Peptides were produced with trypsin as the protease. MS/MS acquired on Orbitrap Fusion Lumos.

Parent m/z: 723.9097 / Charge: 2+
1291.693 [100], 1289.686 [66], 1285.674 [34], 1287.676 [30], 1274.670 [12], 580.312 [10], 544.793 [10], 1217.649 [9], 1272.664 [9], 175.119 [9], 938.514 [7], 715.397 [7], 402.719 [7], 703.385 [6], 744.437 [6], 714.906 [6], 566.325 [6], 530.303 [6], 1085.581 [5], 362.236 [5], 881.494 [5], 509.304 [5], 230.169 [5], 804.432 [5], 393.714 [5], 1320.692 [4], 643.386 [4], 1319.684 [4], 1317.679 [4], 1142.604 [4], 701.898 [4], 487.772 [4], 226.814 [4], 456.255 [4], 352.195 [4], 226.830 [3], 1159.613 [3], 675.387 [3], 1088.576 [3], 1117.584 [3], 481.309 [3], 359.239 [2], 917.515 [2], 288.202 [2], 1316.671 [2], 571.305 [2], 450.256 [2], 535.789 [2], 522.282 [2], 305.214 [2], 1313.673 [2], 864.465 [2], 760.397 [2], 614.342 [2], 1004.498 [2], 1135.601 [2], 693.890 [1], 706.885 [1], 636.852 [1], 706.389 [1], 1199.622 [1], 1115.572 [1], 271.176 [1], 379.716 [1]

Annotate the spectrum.
175.119 y1 +R; 288.202 y2 +L; 359.239 y3 +A; 530.303 y5 +GN; 643.386 y6 +L; 744.437 y7 +T; 881.494 y8 +H; 938.514 y9 +G; 1085.581 y10 +F; 362.236 b1 +(tmtpro)-G; 509.304 b2 +F; 566.325 b3 +G; 703.385 b4 +H; 804.432 b5 +T; 402.719 b5^2; 917.515 b6 +L; 487.772 b7^2 +G; 1088.576 b8 +N; 544.793 b8^2; 1159.613 b9 +A; 580.312 b9^2; 636.852 b10^2 +L; 271.176 y2-NH3; 456.255 y4-NH3; 864.465 y8-NH3; 393.714 b5-H2O^2; 450.256 b6-H2O^2; 535.789 b8-H2O^2; 571.305 b9-H2O^2; 481.309 a2; 675.387 a4; 714.906 precursor-H2O^2; 715.397 precursor-NH3^2; 352.195 int(HTL); 305.214 whole tag

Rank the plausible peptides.
1. (tmtpro)-GFGHTLGNALR	99%

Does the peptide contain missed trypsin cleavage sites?
Zero missed sites.